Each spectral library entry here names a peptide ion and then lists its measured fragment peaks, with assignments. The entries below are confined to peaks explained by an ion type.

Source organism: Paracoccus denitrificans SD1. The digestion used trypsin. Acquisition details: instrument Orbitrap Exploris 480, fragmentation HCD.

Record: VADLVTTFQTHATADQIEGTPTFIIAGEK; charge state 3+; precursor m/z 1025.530
213.158 <4> internal LV, 229.118 <9> internal DL, 244.093 <8> internal DQ, 286.139 <90> b3, 300.155 <16> internal ADL, 328.187 <7> internal DLV
333.177 <12> y3, 346.174 <4> internal PTF, 371.228 <38> a4, 399.223 <67> b4, 404.213 <30> y4, 459.259 <7> internal PTFI
470.295 <13> a5, 488.279 <9> y9++, 498.292 <25> b5, 517.297 <27> y5, 572.342 <7> internal PTFII, 630.379 <9> y6
682.378 <7> b7-H2O, 777.448 <9> y7, 786.393 <5> b15++, 829.444 <4> b8-H2O, 850.417 <6> b16++, 975.550 <100> y9
1133.619 <59> y11, 1188.095 <10> y22++, 1214.592 <6> b23-NH3++, 1244.651 <13> y12-H2O, 1262.661 <67> y12, 1280.139 <8> y24-H2O++
1280.636 <15> y24-NH3++, 1284.655 <6> b12, 1289.150 <28> y24++, 1338.677 <9> y25++, 1375.738 <15> y13, 1376.744 <15> y13 isotope
1385.701 <8> b13, 1456.742 <7> b14, 1571.772 <11> b15, 1699.826 <10> b16, 1861.939 <4> y18
Confidence: confident, 99%